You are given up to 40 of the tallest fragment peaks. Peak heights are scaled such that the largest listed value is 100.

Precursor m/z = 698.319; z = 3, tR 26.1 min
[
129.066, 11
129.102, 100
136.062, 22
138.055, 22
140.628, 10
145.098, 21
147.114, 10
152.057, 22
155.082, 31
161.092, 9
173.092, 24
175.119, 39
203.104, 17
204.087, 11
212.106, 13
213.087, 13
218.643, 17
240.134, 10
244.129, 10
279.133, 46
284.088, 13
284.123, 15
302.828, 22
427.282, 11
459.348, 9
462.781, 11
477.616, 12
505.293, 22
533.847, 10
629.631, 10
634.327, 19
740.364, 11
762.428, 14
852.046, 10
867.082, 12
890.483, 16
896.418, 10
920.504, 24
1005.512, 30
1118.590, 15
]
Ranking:
  ATEGDAGDEEIDQKEMAKR	99%
Modifications: none | Elemental formula: C83H137N25O36S | Calculated mass: 2091.9379 Da | Matched intensity: 34% | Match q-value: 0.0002 | Observed mass: 2091.935 Da
Fragment annotation:
- 145.098: a2
- 155.082: b2-H2O
- 173.092: b2
- 175.119: y1
- 284.123: b3-H2O
- 505.293: y4
- 634.327: y5
- 762.428: y6
- 890.483: y7
- 896.418: y16^2
- 1005.512: y8
- 1118.590: y9

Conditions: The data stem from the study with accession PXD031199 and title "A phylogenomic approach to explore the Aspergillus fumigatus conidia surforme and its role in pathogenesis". Trypsin shaving of the conidial surface of four Aspergillus species (A. fumigatus, A. fischeri, A. oerlinghausenensis, A. lentulus) in resting and swollen (4 h germinated) conidia. The aim is to find surface proteins unique to A. fumigatus. Three biological replicates per species. Recorded for this sample: material: conidial surface peptides (trypsin shaving); medium: potato dextrose agar. For digestion, trypsin was used. The experiment used Q Exactive HF as its mass spectrometer.